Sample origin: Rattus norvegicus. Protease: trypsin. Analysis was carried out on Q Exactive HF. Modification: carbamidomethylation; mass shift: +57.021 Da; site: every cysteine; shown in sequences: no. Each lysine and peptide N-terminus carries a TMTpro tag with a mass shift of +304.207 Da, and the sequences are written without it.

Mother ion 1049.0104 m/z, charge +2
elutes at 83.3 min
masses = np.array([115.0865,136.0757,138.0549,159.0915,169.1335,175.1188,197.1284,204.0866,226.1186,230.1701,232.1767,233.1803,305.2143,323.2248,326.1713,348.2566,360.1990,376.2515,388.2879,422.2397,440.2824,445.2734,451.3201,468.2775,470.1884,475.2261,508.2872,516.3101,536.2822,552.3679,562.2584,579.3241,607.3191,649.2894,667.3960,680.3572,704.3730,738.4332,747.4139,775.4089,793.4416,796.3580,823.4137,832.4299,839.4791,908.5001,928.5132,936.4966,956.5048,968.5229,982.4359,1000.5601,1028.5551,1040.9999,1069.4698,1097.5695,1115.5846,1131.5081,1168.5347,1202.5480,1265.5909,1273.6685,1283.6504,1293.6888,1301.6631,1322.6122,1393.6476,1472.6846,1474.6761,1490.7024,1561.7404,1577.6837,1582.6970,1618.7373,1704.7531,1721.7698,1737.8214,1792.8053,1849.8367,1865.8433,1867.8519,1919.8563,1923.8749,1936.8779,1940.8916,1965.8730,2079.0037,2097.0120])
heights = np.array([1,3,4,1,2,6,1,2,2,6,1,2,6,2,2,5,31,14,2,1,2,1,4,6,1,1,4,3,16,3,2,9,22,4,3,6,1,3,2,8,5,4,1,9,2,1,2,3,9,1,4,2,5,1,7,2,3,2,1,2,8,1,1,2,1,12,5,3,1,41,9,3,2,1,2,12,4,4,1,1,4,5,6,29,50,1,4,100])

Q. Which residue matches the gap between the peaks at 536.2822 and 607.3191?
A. Peak-to-peak difference 71.0369; matches alanine (A), residue mass 71.0371.

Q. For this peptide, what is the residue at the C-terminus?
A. R = arginine.

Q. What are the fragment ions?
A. imm W = 159.0915 | PV-CO internal = 169.1335 | y_1 = 175.1188 | PV internal = 197.1284 | PAG internal = 226.1186 | cleaved tag = 305.2143 | a_1 = 348.2566 | y_3 = 360.1990 | b_1 = 376.2515 | PAGPV internal = 422.2397 | y_4 = 475.2261 | a_2 = 508.2872 | b_2 = 536.2822 | y_5 = 562.2584 | a_3 = 579.3241 | b_3 = 607.3191 | y_6 = 649.2894 | b_4 = 704.3730 | a_5 = 747.4139 | b_5 = 775.4089 | y_7 = 796.3580 | b_6 = 832.4299 | y_8 = 982.4359 | a_8 = 1000.5601 | b_8 = 1028.5551 | y_9 = 1069.4698 | b_9-H2O = 1097.5695 | b_9 = 1115.5846 | y_10 = 1168.5347 | y_11 = 1265.5909 | a_10 = 1273.6685 | b_10-H2O = 1283.6504 | b_10 = 1301.6631 | y_12 = 1322.6122 | y_13 = 1393.6476 | y_14-H2O = 1472.6846 | y_14 = 1490.7024 | y_15 = 1561.7404 | y_16-NH3 = 1704.7531 | y_16 = 1721.7698 | b_14 = 1737.8214 | precursor = 2097.0120

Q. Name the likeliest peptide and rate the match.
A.
1. ACAPAGPVSWFSSDGQR (99%)

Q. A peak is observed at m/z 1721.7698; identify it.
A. The ion y_16 accounts for m/z 1721.7698: the last 16 residues (CAPAGPVSWFSSDGQR), charge 1+.

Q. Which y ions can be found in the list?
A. y1, y3, y4, y5, y6, y7, y8, y9, y10, y11, y12, y13, y14, y15 and y16.

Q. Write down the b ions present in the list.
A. b1, b2, b3, b4, b5, b6, b8, b9, b10 and b14.